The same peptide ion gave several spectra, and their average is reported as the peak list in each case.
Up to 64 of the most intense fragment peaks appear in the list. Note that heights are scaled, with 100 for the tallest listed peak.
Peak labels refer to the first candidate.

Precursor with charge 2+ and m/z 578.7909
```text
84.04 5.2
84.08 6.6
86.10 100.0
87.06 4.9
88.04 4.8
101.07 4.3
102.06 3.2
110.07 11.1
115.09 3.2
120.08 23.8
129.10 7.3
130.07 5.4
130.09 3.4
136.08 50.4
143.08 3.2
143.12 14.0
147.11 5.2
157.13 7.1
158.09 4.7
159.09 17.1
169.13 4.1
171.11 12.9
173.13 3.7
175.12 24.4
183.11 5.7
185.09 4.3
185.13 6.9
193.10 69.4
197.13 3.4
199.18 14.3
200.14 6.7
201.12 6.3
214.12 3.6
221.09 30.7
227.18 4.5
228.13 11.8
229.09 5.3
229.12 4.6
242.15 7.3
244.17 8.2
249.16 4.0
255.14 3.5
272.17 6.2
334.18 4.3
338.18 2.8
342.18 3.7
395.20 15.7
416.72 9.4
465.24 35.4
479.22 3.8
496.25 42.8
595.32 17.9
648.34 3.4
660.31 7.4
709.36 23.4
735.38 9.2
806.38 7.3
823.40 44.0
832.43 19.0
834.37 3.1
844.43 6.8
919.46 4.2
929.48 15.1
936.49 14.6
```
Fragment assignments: 175.12 -> y(1), 338.18 -> y(2), 395.20 -> y(3), 496.25 -> y(4), 595.32 -> y(5), 709.36 -> y(6), 823.40 -> y(7), 936.49 -> y(8), 221.09 -> b(2), 334.18 -> b(3), 158.09 -> y(1)-NH3, 479.22 -> y(4)-NH3, 806.38 -> y(7)-NH3, 919.46 -> y(8)-NH3, 193.10 -> a(2), 173.13 -> int VT-CO, 183.11 -> int VT-H2O, 200.14 -> int LN-CO, 201.12 -> int VT, 214.12 -> int NV, 228.13 -> int LN, 229.09 -> int NN, 342.18 -> int LNN, 86.10 -> Imm-L/I, 87.06 -> Imm-N, 136.08 -> Imm-Y
What it could be:
1. GYLNNVTGYR - very high, 99%
Formula: C51H77N15O16
Explained intensity: 62%
From protein: (S)-ureidoglycine aminohydrolase (allE, P75713)
Protein positions: 2-11
Order not shown by the fragments: G1-Y2

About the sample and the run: The sample comes from Escherichia coli. The peptide ions were fragmented by HCD.